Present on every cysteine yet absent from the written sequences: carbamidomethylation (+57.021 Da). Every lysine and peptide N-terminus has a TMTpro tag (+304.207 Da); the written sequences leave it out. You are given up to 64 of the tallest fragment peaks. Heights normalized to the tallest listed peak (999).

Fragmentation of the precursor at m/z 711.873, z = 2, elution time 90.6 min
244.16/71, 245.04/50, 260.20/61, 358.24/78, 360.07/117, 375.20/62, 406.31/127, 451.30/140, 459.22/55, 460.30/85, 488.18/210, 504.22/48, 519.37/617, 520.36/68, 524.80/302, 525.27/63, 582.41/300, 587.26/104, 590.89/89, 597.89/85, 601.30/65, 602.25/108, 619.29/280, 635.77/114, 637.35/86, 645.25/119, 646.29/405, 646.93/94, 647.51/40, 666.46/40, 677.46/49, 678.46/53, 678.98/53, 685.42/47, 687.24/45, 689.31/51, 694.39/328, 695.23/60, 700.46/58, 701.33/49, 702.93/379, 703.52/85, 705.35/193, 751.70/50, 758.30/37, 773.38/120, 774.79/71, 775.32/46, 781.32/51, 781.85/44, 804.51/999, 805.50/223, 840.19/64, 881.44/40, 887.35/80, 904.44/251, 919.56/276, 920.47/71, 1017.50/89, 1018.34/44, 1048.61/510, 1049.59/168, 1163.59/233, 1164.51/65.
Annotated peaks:
260.20 y2 +QL
375.20 y3 +D
504.22 y4 +E
619.29 y5 +D
904.44 y7 +WV
1017.50 y8 +I
406.31 b1 +T
519.37 b2 +I
705.35 b3 +W
804.51 b4 +V
919.56 b5 +D
1048.61 b6 +E
1163.59 b7 +D
358.24 y3-NH3
601.30 y5-H2O
602.25 y5-NH3
700.46 y6-H2O
887.35 y7-NH3
677.46 a3
702.93 prec-H2O²⁺
520.36 b2 iso1
805.50 b4 iso1
920.47 b5 iso1
1018.34 y8 iso1
1049.59 b6 iso1
1164.51 b7 iso1
Top candidate: TIWVDEDQL
Confidence: 99%
Modified residues: only the fixed ones
Elemental formula: C58[13C]7H100N12[15N]2O21
Calculated monoisotopic mass: 1421.7363 Da
Backbone bonds with an ion: 7 of 8
Protein: Caspase recruitment domain-containing protein 11 (CARD11, Q9BXL7)
Protein's organism: Homo sapiens
Neutral mass: 1421.731 Da
Order not shown by the fragments: Q8-L9

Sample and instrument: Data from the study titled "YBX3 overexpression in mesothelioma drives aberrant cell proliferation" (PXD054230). Sample origin: Homo sapiens. Protein cleavage by trypsin. MS/MS on Orbitrap Fusion Lumos, fragmentation by CID. Low-resolution MS/MS; allow 0.5 m/z on fragment masses.